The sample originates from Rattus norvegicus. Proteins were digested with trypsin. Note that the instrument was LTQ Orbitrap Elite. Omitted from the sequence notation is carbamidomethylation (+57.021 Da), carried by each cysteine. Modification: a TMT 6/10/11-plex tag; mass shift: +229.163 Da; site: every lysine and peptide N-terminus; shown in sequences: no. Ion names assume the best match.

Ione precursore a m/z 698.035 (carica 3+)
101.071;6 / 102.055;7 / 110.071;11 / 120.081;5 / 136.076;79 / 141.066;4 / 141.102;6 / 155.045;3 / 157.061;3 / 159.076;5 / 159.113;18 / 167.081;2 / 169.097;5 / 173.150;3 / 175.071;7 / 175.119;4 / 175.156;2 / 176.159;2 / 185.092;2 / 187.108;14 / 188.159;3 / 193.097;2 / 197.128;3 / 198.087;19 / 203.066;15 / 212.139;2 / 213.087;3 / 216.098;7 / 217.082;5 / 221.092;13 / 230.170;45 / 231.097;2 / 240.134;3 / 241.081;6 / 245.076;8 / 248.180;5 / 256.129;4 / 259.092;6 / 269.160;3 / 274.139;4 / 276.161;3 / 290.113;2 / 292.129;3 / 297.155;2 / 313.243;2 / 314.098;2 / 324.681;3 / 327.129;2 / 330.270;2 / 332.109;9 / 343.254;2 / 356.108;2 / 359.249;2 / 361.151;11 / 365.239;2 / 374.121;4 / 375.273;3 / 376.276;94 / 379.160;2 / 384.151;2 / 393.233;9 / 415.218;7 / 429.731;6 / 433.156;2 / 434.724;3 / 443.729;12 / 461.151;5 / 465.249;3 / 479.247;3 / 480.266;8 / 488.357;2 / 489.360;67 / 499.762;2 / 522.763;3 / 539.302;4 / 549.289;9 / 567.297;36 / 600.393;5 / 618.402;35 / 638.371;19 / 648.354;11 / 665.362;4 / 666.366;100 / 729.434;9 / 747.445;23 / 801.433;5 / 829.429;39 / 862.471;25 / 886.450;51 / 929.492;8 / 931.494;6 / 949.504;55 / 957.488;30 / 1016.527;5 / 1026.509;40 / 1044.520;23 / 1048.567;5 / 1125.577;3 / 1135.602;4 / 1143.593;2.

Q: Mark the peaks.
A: 666.366: b4 | 376.276: y1 | 136.076: imm Y | 489.360: y2 | 949.504: y6 | 886.450: b6 | 230.170: intact tag | 1026.509: b8-18 | 829.429: b5 | 567.297: b3 | 618.402: y3 | 957.488: b7 | 862.471: y5 | 747.445: y4 | 1044.520: b8 | 638.371: a4 | 198.087: internal GAS-18 | 159.113: internal SV-28 | 203.066: internal SD | 187.108: internal SV | 221.092: internal YG | 648.354: b4-18 | 549.289: b3-18 | 729.434: y4-18 | 393.233: b1 | 332.109: internal SDE | 480.266: b2 | 245.076: internal DE | 929.492: a7 | 102.055: imm E | 216.098: internal GAS | 175.071: internal SS | 259.092: internal EE | 241.081: internal EE-18 | 931.494: y6-18 | 600.393: y3-18 | 1016.527: a8 | 217.082: internal DE-28 | 1048.567: y7 | 801.433: a5 | 159.076: internal AS | 169.097: internal SV-18 | 461.151: internal SDEE | 274.139: internal SSV | 539.302: a3 | 256.129: internal SSV-18 | 1135.602: y8 | 141.066: internal AS-18 | 374.121: internal DEE | 157.061: internal SS-18 | 1125.577: b9-18 | 292.129: internal YGA | 193.097: internal YG-28 | 356.108: internal DEE-18 | 379.160: internal YGAS | 314.098: internal SDE-18 | 1143.593: b9 | 231.097: internal EE-28 | 359.249: y1-17 | 365.239: a1

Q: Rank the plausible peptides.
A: YSSVYGASVSDEELK - very high

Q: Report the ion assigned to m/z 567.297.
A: That's b3 at m/z 567.297, in other words the first 3 residues (YSS), charge 1+.

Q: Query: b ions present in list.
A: b1, b2, b3, b4, b5, b6, b7, b8 and b9.

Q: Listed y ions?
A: y1, y2, y3, y4, y5, y6, y7 and y8.

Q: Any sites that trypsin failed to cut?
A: Count: 0.